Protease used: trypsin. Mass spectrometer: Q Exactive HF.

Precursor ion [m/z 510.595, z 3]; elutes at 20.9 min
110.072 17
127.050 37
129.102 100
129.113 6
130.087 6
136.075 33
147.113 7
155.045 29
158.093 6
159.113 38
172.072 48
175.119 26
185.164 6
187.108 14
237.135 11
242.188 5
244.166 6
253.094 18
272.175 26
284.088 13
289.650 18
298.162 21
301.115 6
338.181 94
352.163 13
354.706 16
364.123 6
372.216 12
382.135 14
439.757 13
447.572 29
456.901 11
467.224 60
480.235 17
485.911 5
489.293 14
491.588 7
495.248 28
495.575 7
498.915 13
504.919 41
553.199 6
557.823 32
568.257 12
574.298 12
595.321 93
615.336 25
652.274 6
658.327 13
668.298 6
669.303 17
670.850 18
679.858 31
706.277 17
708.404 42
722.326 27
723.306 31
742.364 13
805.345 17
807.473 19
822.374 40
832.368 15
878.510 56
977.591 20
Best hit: GNEDHVAIIKDYR
Confidence in the match: 0.99
Lower-ranked matches: none in contention
Modifications: none
Chemical formula: C66H104N20O22
Intensity explained: 45%
Backbone bonds with an ion: 9 of 12
Measured neutral mass: 1528.763 Da
Order not fixed by the main ion series: I8-D11
Assignments: y1 (175.119), y2 (338.181), y6 (807.473), y7 (878.510), y7^2+ (439.757), y8^2+ (489.293), y9^2+ (557.823), y10^2+ (615.336), y11^2+ (679.858), y12^3+ (491.588), b2 (172.072), b3 (301.115), b5 (553.199), b6 (652.274), b7 (723.306), y1-NH3 (158.093), y11-H2O^2+ (670.850), b2-NH3 (155.045), b3-NH3 (284.088), b7-NH3 (706.277), precursor-NH3^3+ (504.919), internal HV (237.135), internal IK (242.188), internal DH (253.094), internal DHV (352.163), internal EDH-H2O (364.123), internal EDH (382.135), imm H (110.072), imm R (129.113), imm Y (136.075)